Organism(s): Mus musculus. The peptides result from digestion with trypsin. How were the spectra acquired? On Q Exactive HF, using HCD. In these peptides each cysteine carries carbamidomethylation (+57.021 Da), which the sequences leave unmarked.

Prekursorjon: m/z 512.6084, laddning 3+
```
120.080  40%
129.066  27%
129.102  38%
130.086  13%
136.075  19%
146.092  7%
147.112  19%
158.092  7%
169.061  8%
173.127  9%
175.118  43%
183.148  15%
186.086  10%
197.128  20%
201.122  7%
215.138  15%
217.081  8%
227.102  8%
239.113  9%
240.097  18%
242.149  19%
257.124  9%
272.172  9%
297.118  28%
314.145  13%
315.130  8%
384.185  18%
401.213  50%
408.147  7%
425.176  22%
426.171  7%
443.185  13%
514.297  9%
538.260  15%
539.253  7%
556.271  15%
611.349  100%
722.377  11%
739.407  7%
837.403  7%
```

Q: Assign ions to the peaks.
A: 158.09 is y1-NH3 | 169.06 is b2-H2O | 175.12 is y1 | 186.09 is int. GQ | 227.10 is int. PE | 242.15 is int. QI | 257.12 is int. QQ | 297.12 is b3-H2O | 314.15 is int. GQQ | 315.13 is b3 | 384.19 is y3-NH3 | 401.21 is y3 | 425.18 is b4-H2O | 443.19 is b4 | 514.30 is y4 | 538.26 is b5-H2O | 556.27 is b5 | 611.35 is y5 | 722.38 is y6-NH3 | 739.41 is y6

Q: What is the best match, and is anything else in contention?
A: EGQQILQQPLPER
How sure: almost certain

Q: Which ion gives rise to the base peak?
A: Identity of m/z 611.349: y5 - the last 5 residues (PLPER), charge 1+.

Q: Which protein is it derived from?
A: Nuclear mitotic apparatus protein 1 (Numa1, E9Q7G0), residues 48 to 60.

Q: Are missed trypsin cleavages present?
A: No site was missed.